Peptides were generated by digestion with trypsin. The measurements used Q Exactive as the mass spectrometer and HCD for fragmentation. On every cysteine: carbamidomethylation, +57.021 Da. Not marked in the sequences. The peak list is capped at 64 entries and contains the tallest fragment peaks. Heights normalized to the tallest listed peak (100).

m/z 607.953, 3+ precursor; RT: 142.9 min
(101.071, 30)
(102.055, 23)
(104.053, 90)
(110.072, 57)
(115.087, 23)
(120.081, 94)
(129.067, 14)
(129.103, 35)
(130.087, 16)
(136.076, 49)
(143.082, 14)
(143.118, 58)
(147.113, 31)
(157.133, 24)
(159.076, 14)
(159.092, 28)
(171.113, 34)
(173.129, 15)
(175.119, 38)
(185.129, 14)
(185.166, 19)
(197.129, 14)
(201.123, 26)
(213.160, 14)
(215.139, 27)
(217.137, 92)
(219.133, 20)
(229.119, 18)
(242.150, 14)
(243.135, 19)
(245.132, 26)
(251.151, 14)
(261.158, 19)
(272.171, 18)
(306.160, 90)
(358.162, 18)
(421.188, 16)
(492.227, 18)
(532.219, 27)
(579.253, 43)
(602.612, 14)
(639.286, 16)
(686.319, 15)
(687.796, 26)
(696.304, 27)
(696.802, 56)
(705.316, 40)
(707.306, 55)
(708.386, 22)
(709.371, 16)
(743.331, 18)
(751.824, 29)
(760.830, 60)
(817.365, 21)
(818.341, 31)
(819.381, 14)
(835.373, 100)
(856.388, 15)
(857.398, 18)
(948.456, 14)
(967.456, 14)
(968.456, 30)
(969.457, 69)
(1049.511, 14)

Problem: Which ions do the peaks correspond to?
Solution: 175.119 y1+, 306.160 y2+, 421.188 y3+, 492.227 y4+, 579.253 y5+, 707.306 y6+, 835.373 y7+, 948.456 y8+, 1049.511 y9+, 705.316 y12++, 171.113 b2+, 817.365 y7-H2O+, 818.341 y7-NH3+, 639.286 y11-NH3++, 696.304 y12-H2O++, 696.802 y12-NH3++, 760.830 y13-H2O++, 856.388 b8-H2O+, 969.457 b9-H2O+, 143.118 a2+, 159.076 internal SA, 197.129 internal TI-H2O, 215.139 internal TI, 242.150 internal IQ, 243.135 internal LE, 358.162 internal LED, 101.071 immonium Q, 102.055 immonium E, 104.053 immonium M

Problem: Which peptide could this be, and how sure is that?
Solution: GLLEDMNTIQQSADMR (prob. 99%)

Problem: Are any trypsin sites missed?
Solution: It has none.

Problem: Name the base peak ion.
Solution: The peak at m/z 835.373 comes from y7+, that is, the last 7 residues (QQSADMR), charge 1+.

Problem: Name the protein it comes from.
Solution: Centromere protein Q (CENPQ, Q1T764, Gallus gallus), residues 252 to 267.

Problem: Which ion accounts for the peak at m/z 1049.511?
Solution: mz=1049.511; ion=y9+; description=the last 9 residues (TIQQSADMR), charge 1+